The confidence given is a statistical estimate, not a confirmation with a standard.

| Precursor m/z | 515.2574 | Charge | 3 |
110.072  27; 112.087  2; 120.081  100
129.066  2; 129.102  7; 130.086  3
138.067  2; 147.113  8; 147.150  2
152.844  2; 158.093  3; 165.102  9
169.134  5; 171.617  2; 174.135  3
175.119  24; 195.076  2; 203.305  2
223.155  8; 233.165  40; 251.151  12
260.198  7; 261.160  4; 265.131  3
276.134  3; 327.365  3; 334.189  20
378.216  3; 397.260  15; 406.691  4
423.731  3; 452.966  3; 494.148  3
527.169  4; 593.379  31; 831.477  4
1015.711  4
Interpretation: LFQEDNGM[+15.9949]PVHLK [strong]
Formula: C68H106N18O21S
Mass error: +0.2 ppm
Share of listed intensity explained: 76%
Cleavages seen: 5 of 12
Source protein: Cytochrome c oxidase subunit 7A2, mitochondrial (Cox7a2, P48771)
Protein positions: 34-46
Species: Mus musculus
Residues whose order the peaks leave open: L1-F2, Q3-M8, P9-V10
Fragment annotation: {"110.072": "imm H", "120.081": "imm F", "129.102": "y1-H2O", "130.086": "y1-NH3", "147.113": "y1", "223.155": "HL-CO internal", "233.165": "a2", "251.151": "HL internal", "260.198": "y2", "261.160": "b2", "276.134": "FQ internal", "334.189": "PVH internal", "397.260": "y3", "593.379": "y5"}

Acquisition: Species sampled: Mus musculus. Conditions of this sample: material: heart mitochondria; extract: digitonin, BN-PAGE gel slices. Protein digestion was performed with trypsin. The instrument used was Q Exactive. Fragment m/z values are singly charged equivalents where a charge could be assigned, and as recorded otherwise.